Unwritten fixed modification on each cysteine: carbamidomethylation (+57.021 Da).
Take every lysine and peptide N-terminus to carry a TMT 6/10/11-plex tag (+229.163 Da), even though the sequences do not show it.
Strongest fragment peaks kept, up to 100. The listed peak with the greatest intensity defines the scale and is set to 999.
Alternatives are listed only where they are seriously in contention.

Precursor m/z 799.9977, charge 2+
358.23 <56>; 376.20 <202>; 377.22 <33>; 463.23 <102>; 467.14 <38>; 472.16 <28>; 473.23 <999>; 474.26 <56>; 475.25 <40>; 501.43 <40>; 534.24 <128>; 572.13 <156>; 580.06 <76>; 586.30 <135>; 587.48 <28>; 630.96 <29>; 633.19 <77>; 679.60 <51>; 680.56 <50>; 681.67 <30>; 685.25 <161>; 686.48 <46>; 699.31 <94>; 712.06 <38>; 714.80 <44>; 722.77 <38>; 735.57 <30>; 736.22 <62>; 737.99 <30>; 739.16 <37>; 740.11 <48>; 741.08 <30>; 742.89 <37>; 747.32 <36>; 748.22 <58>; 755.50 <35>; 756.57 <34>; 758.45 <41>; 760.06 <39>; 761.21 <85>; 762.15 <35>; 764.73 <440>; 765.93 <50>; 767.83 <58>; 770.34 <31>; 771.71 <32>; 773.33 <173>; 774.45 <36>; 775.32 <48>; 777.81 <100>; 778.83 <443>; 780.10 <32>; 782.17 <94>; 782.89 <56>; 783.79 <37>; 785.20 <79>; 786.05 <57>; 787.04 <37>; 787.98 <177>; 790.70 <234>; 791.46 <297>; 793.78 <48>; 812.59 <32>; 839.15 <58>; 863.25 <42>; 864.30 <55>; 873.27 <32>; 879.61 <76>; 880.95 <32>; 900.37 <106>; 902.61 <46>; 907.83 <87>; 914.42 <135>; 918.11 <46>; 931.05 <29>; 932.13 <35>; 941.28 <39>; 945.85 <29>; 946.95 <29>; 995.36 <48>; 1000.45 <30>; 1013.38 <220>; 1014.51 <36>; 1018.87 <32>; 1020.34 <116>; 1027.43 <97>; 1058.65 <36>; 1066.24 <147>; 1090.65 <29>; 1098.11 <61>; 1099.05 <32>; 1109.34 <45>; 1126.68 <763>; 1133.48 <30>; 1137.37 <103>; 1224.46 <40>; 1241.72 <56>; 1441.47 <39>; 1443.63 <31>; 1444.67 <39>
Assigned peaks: 376.20 (y(1)), 586.30 (y(3)), 699.31 (y(4)), 914.42 (y(6)), 1027.43 (y(7)), 1126.68 (y(8)), 1241.72 (y(9)), 572.13 (b(3)), 685.25 (b(4)), 900.37 (b(6)), 1013.38 (b(7)), 782.17 (b(5)-17), 995.36 (b(7)-18), 473.23 (y(2) or b(2)), 790.70 (precursor-18^2), 377.22 (y(1)+i), 587.48 (y(3)+i), 1014.51 (b(7)+i)
Hits:
#1 QDVINTLLPK (prob. 99%)
Mass error: -0.0 ppm; Matched intensity: 40%; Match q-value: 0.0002; Species: Mus musculus; Observed mass: 1597.981 Da; Residues the ladder does not order: N5-T6, L8-P9

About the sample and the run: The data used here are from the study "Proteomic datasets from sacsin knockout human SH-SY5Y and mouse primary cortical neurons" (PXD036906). Origin (species): Mus musculus. Proteins were cut into peptides with trypsin. Precursor fragmentation: CID. The fragment scans are low resolution (about ±0.5 m/z).